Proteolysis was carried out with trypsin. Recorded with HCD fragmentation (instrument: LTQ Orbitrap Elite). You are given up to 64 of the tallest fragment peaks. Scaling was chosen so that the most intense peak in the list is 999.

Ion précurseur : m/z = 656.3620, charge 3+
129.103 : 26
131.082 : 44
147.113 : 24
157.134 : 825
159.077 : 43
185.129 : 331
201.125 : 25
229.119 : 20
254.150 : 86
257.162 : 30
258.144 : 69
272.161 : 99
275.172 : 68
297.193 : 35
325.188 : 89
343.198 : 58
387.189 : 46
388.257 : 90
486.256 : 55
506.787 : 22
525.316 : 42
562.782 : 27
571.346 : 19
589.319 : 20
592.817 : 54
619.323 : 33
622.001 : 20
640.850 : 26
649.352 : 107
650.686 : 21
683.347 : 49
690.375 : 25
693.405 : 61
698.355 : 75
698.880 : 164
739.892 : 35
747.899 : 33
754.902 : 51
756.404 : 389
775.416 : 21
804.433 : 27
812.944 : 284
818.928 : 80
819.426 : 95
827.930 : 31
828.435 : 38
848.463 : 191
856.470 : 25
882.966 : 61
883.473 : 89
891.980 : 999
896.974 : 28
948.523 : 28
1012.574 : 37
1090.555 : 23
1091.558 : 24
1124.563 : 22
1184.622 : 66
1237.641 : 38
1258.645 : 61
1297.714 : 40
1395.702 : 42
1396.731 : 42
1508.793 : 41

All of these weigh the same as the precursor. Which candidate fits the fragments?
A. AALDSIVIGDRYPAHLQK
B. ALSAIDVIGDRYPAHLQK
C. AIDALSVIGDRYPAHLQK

The answer is B. Matched b and y fragment ions: 14 for A, 20 for B and 16 for C.

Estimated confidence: 99%
Labelled peaks: {"y1": 147.113, "y2": 275.172, "y3": 388.257, "y4": 525.316, "y6": 693.405, "y7": 856.470, "y8": 1012.574, "y8^2": 506.787, "y10": 1184.622, "y10^2": 592.817, "y11": 1297.714, "y11^2": 649.352, "y13^2": 756.404, "y14^2": 812.944, "y15^2": 848.463, "y16^2": 891.980, "y17^2": 948.523, "b2": 185.129, "b3": 272.161, "b4": 343.198, "y1-18": 129.103, "y2-18": 257.162, "y2-17": 258.144, "y12-17^2": 690.375, "y14-17^2": 804.433, "y16-18^2": 882.966, "y16-17^2": 883.473, "b3-18": 254.150, "b4-18": 325.188, "a2": 157.134, "parent-17^3": 650.686, "SA-28 internal": 131.082, "SA internal": 159.077, "LS internal": 201.125, "ID internal": 229.119, "SAID internal": 387.189}